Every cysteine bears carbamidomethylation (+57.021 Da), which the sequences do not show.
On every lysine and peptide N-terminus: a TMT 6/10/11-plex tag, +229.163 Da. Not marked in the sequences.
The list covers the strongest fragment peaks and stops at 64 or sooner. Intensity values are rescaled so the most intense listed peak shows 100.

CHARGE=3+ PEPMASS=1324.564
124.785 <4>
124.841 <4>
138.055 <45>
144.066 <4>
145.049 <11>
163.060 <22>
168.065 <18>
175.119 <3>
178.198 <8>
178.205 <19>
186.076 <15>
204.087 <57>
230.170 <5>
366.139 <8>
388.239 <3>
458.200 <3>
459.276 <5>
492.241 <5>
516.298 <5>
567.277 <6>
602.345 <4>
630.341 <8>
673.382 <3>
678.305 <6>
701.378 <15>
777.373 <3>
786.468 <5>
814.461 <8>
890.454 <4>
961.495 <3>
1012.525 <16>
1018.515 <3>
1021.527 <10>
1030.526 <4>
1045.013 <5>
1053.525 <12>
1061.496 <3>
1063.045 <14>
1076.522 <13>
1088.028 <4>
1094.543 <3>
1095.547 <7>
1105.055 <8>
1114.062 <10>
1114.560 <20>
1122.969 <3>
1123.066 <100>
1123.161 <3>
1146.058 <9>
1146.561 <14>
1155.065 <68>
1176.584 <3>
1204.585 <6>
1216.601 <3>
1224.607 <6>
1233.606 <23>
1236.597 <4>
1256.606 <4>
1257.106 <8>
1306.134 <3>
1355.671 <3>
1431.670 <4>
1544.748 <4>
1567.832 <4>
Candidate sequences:
1) GTAGNALM[+15.9949]DGASQLVGEN[+1864.6342]R isolated at M+1	probable
Elemental formula: C152[13C]4H261N28[15N]O87S | Source protein: Fibrinogen beta chain (Fgb, Q8K0E8) | Residues: 367-385 | Species: Mus musculus | Neutral mass: 3970.670 Da (M+1 peak)
Marked peaks:
y1: 175.119
y10: 1030.526
b2: 388.239
b3: 459.276
b4: 516.298
b5: 630.341
b6: 701.378
b7: 814.461
b8: 961.495
b9: 1076.522
b11: 1204.585
y4-17: 458.200
y10-18: 1012.525
b13-64: 1355.671
b15-64: 1567.832
a5: 602.345
a6: 673.382
a7: 786.468
a11: 1176.584
oxonium HexNAc fragment: 138.055
oxonium HexNAc fragment: 144.066
oxonium HexNAc-2H2O: 168.065
oxonium HexNAc-H2O: 186.076
oxonium HexNAc: 204.087
oxonium HexHexNAc: 366.139
Y0^2+: 1053.525
Y1^2+: 1155.065
Y2^2+: 1256.606
cleaved tag: 230.170
Y2^2+ iso1: 1257.106

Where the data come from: Origin (species): Mus musculus. Digest: trypsin. The measurements used Orbitrap Fusion Lumos as the mass spectrometer and HCD for fragmentation.